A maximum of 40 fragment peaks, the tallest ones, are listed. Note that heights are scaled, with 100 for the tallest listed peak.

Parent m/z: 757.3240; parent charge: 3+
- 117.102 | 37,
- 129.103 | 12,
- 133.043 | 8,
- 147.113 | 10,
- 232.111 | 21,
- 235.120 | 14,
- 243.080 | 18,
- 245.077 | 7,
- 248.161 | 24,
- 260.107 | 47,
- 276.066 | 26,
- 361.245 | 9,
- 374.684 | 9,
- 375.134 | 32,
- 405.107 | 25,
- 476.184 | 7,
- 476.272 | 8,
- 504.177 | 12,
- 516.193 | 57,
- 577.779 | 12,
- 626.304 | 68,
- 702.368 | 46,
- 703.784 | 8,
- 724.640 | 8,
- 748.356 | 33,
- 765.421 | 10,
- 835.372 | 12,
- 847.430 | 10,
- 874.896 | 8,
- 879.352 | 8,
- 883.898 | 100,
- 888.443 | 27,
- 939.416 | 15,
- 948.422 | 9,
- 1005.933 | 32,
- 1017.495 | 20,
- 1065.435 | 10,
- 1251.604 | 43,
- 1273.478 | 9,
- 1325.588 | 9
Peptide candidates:
1) VC[+57.0215]DEPSSEDPHEWPEDITK (0.99)
Chemical formula: C96H140N24O38S; Theoretical neutral mass: 2268.9481 Da; Precursor error: +0.9 ppm; Explained intensity: 81%; Bonds covered: 13 of 18; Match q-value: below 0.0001; Protein: Inactive rhomboid protein 1 (Rhbdf1, Q6PIX5); Position in protein: 555-573; Organism: Mus musculus; Observed mass: 2268.950 Da; Order taken from the database: V1-C2, S6-D9, P14-E15
Explained peaks:
129.103 → y1-H2O
133.043 → immonium C(cam)
147.113 → y1
232.111 → a2
235.120 → internal-PH
245.077 → internal-DE
248.161 → y2
260.107 → b2
276.066 → internal-C[+57.0215]D
361.245 → y3
375.134 → b3
405.107 → internal-C[+57.0215]DE
476.184 → a4
476.272 → y4
504.177 → b4
516.193 → internal-PSSED
577.779 → y9++
626.304 → y10++
702.368 → y6
835.372 → y14++
874.896 → y15-H2O++
883.898 → y15++
888.443 → y7
939.416 → y16-H2O++
948.422 → y16++
1005.933 → y17++
1017.495 → y8
1251.604 → y10

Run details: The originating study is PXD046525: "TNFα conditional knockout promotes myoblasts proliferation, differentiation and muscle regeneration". The sample was prepared from Mus musculus. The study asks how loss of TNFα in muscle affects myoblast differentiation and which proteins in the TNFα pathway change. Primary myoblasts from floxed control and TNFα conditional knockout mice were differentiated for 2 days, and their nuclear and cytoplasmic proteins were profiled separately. Digestion: trypsin. Instrument: Orbitrap Exploris 480 (fragmentation by HCD).